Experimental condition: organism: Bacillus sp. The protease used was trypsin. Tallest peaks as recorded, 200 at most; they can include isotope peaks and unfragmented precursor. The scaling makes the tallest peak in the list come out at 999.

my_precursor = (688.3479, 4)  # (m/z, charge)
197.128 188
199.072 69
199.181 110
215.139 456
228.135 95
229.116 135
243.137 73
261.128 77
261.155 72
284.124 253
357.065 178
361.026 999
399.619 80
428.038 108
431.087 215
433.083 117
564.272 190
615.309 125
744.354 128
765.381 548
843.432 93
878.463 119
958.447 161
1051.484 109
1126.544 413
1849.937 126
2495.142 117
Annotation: 765.38 (y6); 958.45 (b8); 229.12 (b2); 878.46 (y7)
Assignment: DLMQKDVQQSIQDLTELQAVYER
Estimated confidence: toss-up
Alternative assignments: none found
Precursor neutral mass: 2749.362 Da